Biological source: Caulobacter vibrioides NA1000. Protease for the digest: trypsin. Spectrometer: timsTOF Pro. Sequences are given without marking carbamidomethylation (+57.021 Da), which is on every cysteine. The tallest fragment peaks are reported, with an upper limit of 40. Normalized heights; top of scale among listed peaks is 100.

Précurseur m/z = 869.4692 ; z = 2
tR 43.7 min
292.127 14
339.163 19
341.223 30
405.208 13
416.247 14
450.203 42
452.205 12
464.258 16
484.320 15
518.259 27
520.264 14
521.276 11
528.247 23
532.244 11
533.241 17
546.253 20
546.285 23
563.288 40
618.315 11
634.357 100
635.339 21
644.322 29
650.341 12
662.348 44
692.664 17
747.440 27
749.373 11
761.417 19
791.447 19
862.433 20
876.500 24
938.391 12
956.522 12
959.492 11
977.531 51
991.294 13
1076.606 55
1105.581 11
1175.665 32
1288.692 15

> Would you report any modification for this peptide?
No modification to report.

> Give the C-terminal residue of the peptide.
Lysine, K.

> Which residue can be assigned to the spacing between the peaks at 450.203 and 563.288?
The separation is 113.085, consistent with leucine or isoleucine (L/I) at residue mass 113.084.

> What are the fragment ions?
y5	634.357
y6 +I	747.440
y7 +E	876.500
y8 +T	977.531
y9 +V	1076.606
y10 +V	1175.665
b4	450.203
b5 +I	563.288
b6 +V	662.348
b7 +V	761.417
b5-17	546.253
internal YQ	292.127

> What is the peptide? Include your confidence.
GTYQIVVTEIPYQVK
Posterior probability: 0.99

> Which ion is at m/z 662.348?
Assignment for m/z 662.348: b6, i.e. the first 6 residues (GTYQIV), charge 1+.

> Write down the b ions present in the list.
b4, b5, b6 and b7.

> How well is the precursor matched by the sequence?
The theoretical value, m/z 869.4747, yields a relative error of -6.3 ppm.

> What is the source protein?
DNA topoisomerase 4 subunit A (parC, O54478), residues 265 to 279.